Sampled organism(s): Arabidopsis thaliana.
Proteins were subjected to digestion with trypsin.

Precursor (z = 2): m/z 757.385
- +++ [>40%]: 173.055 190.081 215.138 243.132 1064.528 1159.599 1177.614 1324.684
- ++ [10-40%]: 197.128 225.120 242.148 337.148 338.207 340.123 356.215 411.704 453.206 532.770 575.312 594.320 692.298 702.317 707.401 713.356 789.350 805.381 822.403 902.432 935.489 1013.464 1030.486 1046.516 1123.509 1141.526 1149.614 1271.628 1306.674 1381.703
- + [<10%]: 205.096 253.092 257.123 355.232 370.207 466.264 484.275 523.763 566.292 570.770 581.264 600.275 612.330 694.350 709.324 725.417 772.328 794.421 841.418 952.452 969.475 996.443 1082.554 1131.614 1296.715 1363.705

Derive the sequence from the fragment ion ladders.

Charge 2+ and m/z 757.385 put the neutral mass of the precursor at 1512.755 Da.

Here is the y series, read from the C-terminus and starting from water plus a proton (19.018):
y2 190.081: +171.063 = tentatively G + N, order unknown
y3 337.148: +147.067 = F
y ion 702.317: +365.169 = a gap (residues unknown)
y ion 789.350: +87.033 = S
y ion 902.432: +113.082 = L/I
y ion 1030.486: +128.054 = Q
y ion 1271.628: +241.142 = tentatively L/I + Q, order unknown
Delta (MH+ - last y): 242.13 = tentatively E + L/I, or K + N, order unknown

We read the b series from the N-terminus, starting from a proton (1.007):
b2 243.132: +242.125 = tentatively E + L/I, or K + N, order unknown
b3 356.215: +113.083 = L/I
b4 484.275: +128.060 = Q
b5 612.330: +128.055 = Q
b6 725.417: +113.087 = L/I
b ion 1064.528: +339.111 = a gap (residues unknown)
b ion 1177.614: +113.086 = L/I
b ion 1324.684: +147.070 = F
b ion 1381.703: +57.019 = G
End of the b ladder to MH+ - H2O: 114.05 = N

Between the cleavages of b 1064.528 and y 702.317, by the precursor mass: 252.08 = tentatively D + H, order unknown

The steps fix [242.125 Da]LQQLS[252.08 Da]LFGN, where a mass stands for residues that they leave open. Mass does not tell L from I, so L stands for either.

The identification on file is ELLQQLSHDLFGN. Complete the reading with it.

242.125 Da is EL, whose residues add up to 242.127.
252.08 Da is HD, whose residues add up to 252.086.
Its calculated mass is 1512.757 Da, and the precursor gives 1512.755.

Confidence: high, 99%
Peaks accounted for: 173.06 [y2-NH3], 190.08 [y2], 205.10 [int FG], 215.14 [a2], 225.12 [b2-H2O], 242.15 [int LQ], 243.13 [b2], 253.09 [int HD], 257.12 [int QQ], 337.15 [y3], 338.21 [b3-H2O], 340.12 [int SHD], 355.23 [int LLQ], 356.22 [b3], 370.21 [int LQQ], 453.21 [int LSHD], 466.26 [b4-H2O], 484.28 [b4], 523.76 [b9-H2O^2], 532.77 [b9^2], 570.77 [y10-H2O^2], 594.32 [b5-H2O], 612.33 [b5], 702.32 [y6], 707.40 [b6-H2O], 725.42 [b6], 772.33 [y7-NH3], 789.35 [y7], 902.43 [y8], 1013.46 [y9-NH3], 1030.49 [y9], 1046.52 [b9-H2O], 1064.53 [b9], 1141.53 [y10-NH3], 1149.61 [a10], 1159.60 [b10-H2O], 1177.61 [b10], 1271.63 [y11], 1306.67 [b11-H2O], 1324.68 [b11], 1363.71 [b12-H2O], 1381.70 [b12]